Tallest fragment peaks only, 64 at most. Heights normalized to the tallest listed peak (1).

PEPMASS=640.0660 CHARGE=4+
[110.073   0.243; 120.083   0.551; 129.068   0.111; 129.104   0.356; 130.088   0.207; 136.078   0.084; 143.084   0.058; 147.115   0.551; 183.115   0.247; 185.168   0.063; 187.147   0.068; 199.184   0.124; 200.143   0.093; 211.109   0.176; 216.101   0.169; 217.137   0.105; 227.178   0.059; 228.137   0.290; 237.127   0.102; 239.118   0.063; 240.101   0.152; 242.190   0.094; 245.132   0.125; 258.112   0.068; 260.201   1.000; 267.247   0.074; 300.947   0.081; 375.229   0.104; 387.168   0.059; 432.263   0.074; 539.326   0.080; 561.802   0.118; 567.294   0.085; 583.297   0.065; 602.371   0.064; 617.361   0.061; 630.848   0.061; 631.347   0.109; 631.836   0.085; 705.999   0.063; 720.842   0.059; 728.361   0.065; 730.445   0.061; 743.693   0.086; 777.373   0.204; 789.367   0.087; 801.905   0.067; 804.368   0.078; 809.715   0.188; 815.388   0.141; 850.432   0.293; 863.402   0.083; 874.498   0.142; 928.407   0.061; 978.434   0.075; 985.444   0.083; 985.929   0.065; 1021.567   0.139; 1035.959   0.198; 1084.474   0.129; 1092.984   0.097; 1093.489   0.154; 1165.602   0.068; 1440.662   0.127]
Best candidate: LNTNYDHPFAFDTDRFIDDIK (almost certain, 99%)
Chemical formula: C116H165N29O37; Monoisotopic mass: 2556.1921 Da; Share of listed intensity explained: 57%; Protein's organism: Brochothrix thermosphacta; Observed mass: 2556.235 Da; Order taken from the database: N4-H7, F9-D12, T13-D18
Peak identities: 147.12 (y1), 260.20 (y2), 375.23 (y3), 561.80 (y9 2+), 801.91 (y13 2+), 850.43 (y14 2+), 567.29 (y14 3+), 743.69 (y18 3+), 777.37 (y19 3+), 815.39 (y20 3+), 228.14 (b2), 129.10 (y1-H2O), 130.09 (y1-NH3), 242.19 (y2-H2O), 211.11 (b2-NH3), 200.14 (a2), 216.10 (int(NT)), 217.14 (int(PF-CO)), 245.13 (int(PF)), 110.07 (imm H), 120.08 (imm F), 136.08 (imm Y)

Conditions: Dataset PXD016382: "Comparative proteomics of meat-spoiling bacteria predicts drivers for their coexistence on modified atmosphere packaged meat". Sample details: material: bacterial cells; medium: meat simulation medium; time: exponential growth phase. The proteins had been digested by trypsin. Mass spectrometer: Q Exactive HF-X. Fragmentation method: HCD.